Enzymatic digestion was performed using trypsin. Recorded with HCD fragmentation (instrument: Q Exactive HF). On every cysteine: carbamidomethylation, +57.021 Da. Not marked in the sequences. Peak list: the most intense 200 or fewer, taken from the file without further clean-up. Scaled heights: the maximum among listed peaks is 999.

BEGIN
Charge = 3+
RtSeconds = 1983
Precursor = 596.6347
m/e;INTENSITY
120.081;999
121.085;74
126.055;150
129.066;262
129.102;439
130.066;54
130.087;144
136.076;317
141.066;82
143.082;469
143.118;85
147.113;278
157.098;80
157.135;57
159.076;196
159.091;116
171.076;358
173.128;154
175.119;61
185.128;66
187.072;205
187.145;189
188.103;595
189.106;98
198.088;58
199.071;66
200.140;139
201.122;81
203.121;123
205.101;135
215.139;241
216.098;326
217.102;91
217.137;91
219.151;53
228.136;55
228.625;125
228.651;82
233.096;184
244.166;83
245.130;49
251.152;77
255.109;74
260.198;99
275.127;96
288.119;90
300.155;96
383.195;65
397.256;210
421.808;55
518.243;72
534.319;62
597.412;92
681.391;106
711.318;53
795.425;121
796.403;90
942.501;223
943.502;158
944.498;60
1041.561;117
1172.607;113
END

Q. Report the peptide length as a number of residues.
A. Number of residues: 15.

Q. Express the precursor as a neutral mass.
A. 1786.882 Da, obtained as 3 × (m/z − 1.00728).

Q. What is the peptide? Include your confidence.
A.
  NTGELTMVFNFHHLK: confident

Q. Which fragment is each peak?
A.
imm F 120.08
imm F M+1 121.09
y1-H2O 129.10
y1-NH3 130.09
y1 147.11
a2 188.10
a2 M+1 189.11
b2-H2O 198.09
b2-NH3 199.07
b2 216.10
b2 M+1 217.10
a3 245.13
b3-H2O 255.11
y2 260.20
int TGE 288.12
int GEL 300.16
y3 397.26
y4 534.32
y5 681.39
y6 795.43
y7 942.50
y7 M+1 943.50
y7 M+2 944.50
y8 1041.56
y9 1172.61

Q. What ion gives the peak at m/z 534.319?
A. The annotation at m/z 534.319 is y4, which stands for the last 4 residues (HHLK), charge 1+.